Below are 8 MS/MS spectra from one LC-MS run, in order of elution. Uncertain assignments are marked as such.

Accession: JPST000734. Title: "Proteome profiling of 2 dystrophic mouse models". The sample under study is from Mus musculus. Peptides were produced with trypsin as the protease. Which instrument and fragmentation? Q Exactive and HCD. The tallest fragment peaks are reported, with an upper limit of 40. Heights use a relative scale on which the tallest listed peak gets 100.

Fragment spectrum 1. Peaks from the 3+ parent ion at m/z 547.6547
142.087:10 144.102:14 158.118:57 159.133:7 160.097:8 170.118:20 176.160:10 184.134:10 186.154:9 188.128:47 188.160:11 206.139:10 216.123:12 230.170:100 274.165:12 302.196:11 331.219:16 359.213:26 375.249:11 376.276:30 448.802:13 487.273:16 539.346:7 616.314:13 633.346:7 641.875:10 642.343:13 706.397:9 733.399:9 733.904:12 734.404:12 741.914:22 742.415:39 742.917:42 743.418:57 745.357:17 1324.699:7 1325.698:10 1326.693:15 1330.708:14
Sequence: (+229.16)-EQEEYK(+229.16)K(+229.16), probability 95%
Molecular formula: C65[13C]12H124N13[15N]3O22
Matched intensity: 32%
Bond coverage: 5 of 6
Specificity: one end was not made by the enzyme
Assignments: 230.170 -> cleaved tag, 376.276 -> y1, 359.213 -> b1, 745.357 -> b4, 331.219 -> a1, 487.273 -> b2, 616.314 -> b3, 448.802 -> y3++, 641.875 -> y6++, 633.346 -> b6++

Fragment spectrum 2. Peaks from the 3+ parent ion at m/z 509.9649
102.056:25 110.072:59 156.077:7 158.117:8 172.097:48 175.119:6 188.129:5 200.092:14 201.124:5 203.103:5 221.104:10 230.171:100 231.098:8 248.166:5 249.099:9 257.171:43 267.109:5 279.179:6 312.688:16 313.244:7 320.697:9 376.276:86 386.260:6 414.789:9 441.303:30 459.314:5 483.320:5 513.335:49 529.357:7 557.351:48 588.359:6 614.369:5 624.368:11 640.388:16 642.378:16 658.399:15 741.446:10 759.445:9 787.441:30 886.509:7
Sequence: (+229.16)-VK(+100.02)TEVEHK(+229.16), probability 90%
Molecular formula: C62[13C]8H116N14[15N]2O21
Matched intensity: 76%
Bond coverage: 6 of 7
Assignments: 230.171 -> cleaved tag, 376.276 -> y1, 110.072 -> imm H, 513.335 -> y2, 557.351 -> b2, 257.171 -> y2++, 787.441 -> b4, 102.056 -> imm E, 640.388 -> b3-H2O, 642.378 -> y3, 312.688 -> y3-H2O++, 658.399 -> b3, 624.368 -> y3-H2O, 741.446 -> y4, 759.445 -> a4, 249.099 -> int(EH-H2O), 320.697 -> b3-H2O++, 231.098 -> int(TE), 886.509 -> b5, 529.357 -> a2, 279.179 -> b2++, 203.103 -> int(TE-CO), 267.109 -> int(EH)

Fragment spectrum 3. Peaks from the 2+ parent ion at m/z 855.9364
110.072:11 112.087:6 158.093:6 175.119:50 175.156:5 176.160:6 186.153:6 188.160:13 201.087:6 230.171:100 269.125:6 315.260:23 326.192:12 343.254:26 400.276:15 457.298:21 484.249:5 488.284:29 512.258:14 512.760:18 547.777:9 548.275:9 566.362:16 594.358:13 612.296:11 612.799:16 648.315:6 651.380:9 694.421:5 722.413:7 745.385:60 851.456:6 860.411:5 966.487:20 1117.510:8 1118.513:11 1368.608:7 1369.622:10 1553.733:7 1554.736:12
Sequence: (+229.16)-IGGHGAEDGAEALER, probability 75%
Assignments: 230.171 -> cleaved tag, 745.385 -> y7, 175.119 -> y1, 488.284 -> y4, 343.254 -> b1, 315.260 -> a1, 457.298 -> b3, 966.487 -> b8, 612.799 -> b11++ isotope, 566.362 -> a4, 400.276 -> b2, 512.258 -> b9++, 594.358 -> b4, 1118.513 -> y11 isotope, 612.296 -> b11++, 110.072 -> imm H, 1369.622 -> y14 isotope, 548.275 -> b10++ isotope, 651.380 -> b5, 547.777 -> b10++, 1117.510 -> y11, 1368.608 -> y14, 722.413 -> b6, 851.456 -> b7, 158.093 -> y1-NH3, 201.087 -> int(AE), 112.087 -> imm R-NH3, 694.421 -> a6, 860.411 -> y8

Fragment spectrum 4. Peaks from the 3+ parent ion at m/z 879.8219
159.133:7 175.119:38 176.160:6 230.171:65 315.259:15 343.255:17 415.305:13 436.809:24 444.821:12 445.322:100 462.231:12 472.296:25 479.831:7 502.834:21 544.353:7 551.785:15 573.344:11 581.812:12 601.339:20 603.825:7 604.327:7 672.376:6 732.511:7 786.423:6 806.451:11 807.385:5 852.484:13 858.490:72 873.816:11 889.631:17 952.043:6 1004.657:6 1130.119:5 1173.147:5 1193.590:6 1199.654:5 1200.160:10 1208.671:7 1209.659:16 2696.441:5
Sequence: (+229.16)-LEEAGGATSAQIEM(+15.99)N(+0.98)K(+229.16)K(+229.16)R, probability 40%
Assignments: 445.322 -> y3++, 858.490 -> precursor-CH4SO+++, 230.171 -> cleaved tag, 175.119 -> y1, 472.296 -> b2, 436.809 -> y3-NH3++, 502.834 -> y4++, 601.339 -> b3, 343.255 -> b1, 889.631 -> y3, 315.259 -> a1, 573.344 -> a3, 873.816 -> precursor-H2O+++, 1004.657 -> y4, 672.376 -> b4, 786.423 -> b6

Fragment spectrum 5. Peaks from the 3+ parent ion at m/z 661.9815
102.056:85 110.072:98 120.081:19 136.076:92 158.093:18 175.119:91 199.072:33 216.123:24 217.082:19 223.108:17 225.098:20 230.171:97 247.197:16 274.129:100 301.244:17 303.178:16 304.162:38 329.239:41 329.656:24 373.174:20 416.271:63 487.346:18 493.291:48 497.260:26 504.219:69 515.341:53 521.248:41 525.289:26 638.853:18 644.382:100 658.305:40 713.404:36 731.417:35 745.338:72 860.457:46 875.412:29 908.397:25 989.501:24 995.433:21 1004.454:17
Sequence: (+229.16)-VSVESEESYSHW(+31.99)QR, probability 90%
Molecular formula: C82[13C]4H127N22[15N]O31
Matched intensity: 78%
Bond coverage: 13 of 13
Assignments: 644.382 -> b4, 110.072 -> imm H, 230.171 -> cleaved tag, 136.076 -> imm Y, 175.119 -> y1, 102.056 -> imm E, 745.338 -> y5, 504.219 -> y3-NH3, 416.271 -> b2, 515.341 -> b3, 860.457 -> b6, 521.248 -> y3, 329.239 -> b1, 658.305 -> y4, 713.404 -> b5-H2O, 731.417 -> b5, 199.072 -> int(ES-H2O), 908.397 -> y6, 329.656 -> y4++, 989.501 -> b7, 995.433 -> y7, 225.098 -> int(SH), 373.174 -> y5++, 217.082 -> int(ES), 158.093 -> y1-NH3, 487.346 -> a3, 301.244 -> a1, 303.178 -> y2

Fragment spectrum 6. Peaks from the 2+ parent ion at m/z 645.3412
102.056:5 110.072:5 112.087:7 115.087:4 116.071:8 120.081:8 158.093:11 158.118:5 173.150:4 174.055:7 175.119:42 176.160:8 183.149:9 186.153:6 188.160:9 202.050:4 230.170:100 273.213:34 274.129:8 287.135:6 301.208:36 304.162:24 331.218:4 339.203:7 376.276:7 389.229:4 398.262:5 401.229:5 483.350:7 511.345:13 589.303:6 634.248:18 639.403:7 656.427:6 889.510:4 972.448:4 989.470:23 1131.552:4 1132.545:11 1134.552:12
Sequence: (+229.16)-APIQW(+31.99)EER, probability 90%
Molecular formula: C54[13C]4H89N14[15N]O18
Matched intensity: 70%
Bond coverage: 6 of 7
Assignments: 230.170 -> cleaved tag, 175.119 -> y1, 301.208 -> b1, 273.213 -> a1, 304.162 -> y2, 989.470 -> y7, 634.248 -> y4-NH3, 511.345 -> b3, 158.093 -> y1-NH3, 112.087 -> imm R-NH3, 639.403 -> b4, 339.203 -> int(PIQ), 483.350 -> a3, 287.135 -> y2-NH3, 398.262 -> b2, 102.056 -> imm E, 972.448 -> y7-NH3

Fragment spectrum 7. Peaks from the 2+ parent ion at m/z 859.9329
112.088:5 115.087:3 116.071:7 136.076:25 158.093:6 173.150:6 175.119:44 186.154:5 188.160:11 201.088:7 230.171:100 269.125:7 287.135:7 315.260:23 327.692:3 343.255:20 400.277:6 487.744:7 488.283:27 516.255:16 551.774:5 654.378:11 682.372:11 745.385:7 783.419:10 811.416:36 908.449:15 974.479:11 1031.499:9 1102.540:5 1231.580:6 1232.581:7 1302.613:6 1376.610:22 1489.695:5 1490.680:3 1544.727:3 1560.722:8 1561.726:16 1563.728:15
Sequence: (+229.16)-IGGD(-18.01)GAEYGAEALER, probability 85%
Molecular formula: C71[13C]4H116N19[15N]O26
Matched intensity: 78%
Bond coverage: 10 of 14
Assignments: 230.171 -> cleaved tag, 175.119 -> y1, 811.416 -> b7, 488.283 -> y4, 136.076 -> imm Y, 315.260 -> a1, 1376.610 -> y14, 343.255 -> b1, 908.449 -> y8, 974.479 -> b8, 654.378 -> a6, 682.372 -> b6, 783.419 -> a7, 1031.499 -> b9, 1232.581 -> b11 isotope, 201.088 -> int(AE), 745.385 -> y7, 287.135 -> y2-NH3, 1231.580 -> b11, 1302.613 -> b12, 400.277 -> b2, 158.093 -> y1-NH3, 1102.540 -> b10, 112.088 -> imm R-NH3

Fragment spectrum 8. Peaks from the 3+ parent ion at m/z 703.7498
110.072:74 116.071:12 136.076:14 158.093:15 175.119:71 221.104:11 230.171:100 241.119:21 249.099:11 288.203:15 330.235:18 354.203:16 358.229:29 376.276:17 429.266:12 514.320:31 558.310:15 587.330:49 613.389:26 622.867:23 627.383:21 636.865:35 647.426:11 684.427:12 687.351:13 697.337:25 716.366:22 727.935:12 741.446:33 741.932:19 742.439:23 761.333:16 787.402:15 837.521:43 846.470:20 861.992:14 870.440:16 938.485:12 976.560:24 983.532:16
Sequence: (+229.16)-QAEEEK(+229.16)VPLPE(+14.02)LVR, probability 85%
Molecular formula: C89[13C]8H163N21[15N]2O28
Matched intensity: 51%
Bond coverage: 10 of 13
Assignments: 230.171 -> cleaved tag, 175.119 -> y1, 587.330 -> b6++, 837.521 -> y7, 636.865 -> b7++, 358.229 -> b1, 742.439 -> b9++ isotope, 627.383 -> y5, 741.932 -> b9++, 330.235 -> a1, 354.203 -> int(LPE(+14.02)), 558.310 -> b3, 158.093 -> y1-NH3, 861.992 -> b11++, 687.351 -> b4, 429.266 -> b2, 647.426 -> y9++